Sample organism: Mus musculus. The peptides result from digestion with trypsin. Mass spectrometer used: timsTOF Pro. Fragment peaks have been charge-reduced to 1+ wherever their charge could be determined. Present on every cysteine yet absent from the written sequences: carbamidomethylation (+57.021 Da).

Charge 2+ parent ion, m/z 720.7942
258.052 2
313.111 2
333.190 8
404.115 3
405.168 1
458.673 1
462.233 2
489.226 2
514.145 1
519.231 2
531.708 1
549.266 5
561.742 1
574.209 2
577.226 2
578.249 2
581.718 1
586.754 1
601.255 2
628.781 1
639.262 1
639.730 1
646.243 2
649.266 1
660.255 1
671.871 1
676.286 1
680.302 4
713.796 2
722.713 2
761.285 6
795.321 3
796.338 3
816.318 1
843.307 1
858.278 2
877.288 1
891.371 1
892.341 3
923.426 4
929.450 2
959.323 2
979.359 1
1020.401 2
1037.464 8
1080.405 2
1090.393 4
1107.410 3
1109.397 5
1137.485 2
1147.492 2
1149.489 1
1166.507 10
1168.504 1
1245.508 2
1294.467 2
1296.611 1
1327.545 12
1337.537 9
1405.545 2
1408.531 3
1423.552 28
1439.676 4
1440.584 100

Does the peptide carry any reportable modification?
No reportable modification.

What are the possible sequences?
#1 NCENKDMSEWK: 99%

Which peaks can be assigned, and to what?
258.05 b2-17 | 333.19 y2 | 404.12 b3 | 462.23 y3 | 519.23 y8^2 | 549.27 y4 | 680.30 y5 | 761.29 b6 | 795.32 y6 | 892.34 b7 | 923.43 y7 | 979.36 b8 | 1037.46 y8 | 1090.39 b9-18 | 1149.49 y9-17 | 1166.51 y9 | 1294.47 b10 | 1440.58 precursor

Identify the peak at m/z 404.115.
m/z 404.115 corresponds to b3, i.e. the first 3 residues (NCE), charge 1+.